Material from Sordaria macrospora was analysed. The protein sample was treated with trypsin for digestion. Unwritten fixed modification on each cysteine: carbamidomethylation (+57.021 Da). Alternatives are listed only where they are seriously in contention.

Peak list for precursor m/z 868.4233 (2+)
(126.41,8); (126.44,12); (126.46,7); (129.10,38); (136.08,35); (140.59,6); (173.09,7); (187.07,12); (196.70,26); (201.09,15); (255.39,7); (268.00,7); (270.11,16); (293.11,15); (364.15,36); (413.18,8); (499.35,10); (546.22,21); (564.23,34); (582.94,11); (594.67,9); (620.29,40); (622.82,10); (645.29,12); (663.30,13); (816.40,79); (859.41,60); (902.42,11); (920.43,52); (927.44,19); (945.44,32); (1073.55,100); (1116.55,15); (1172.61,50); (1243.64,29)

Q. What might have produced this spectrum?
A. EAYEAVKEPVKGEEGT (confidence 99%)

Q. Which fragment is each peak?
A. 1073.55: y10, 816.40: y8, 859.41: parent-H2O(2+), 920.43: b8, 1172.61: y11, 620.29: y6, 364.15: b3, 136.08: immonium Y, 564.23: b5, 945.44: y9, 1243.64: y12, 546.22: b5-H2O, 927.44: y9-H2O, 293.11: int YE, 1116.55: b10, 201.09: b2, 663.30: b6, 187.07: int GE, 645.29: b6-H2O, 902.42: b8-H2O, 622.82: b11(2+), 173.09: a2

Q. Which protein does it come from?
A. Flavin-nucleotide-binding protein (SMACR_03861, A0A8S8ZK57), residues 252 to 267.

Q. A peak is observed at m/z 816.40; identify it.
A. The identity of the m/z 816.40 peak is y8: the last 8 residues (PVKGEEGT), charge 1+.

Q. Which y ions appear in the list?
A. y6, y8, y9, y10, y11 and y12.

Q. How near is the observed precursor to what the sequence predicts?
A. The deviation from the calculated m/z of 868.4229 is +0.5 ppm.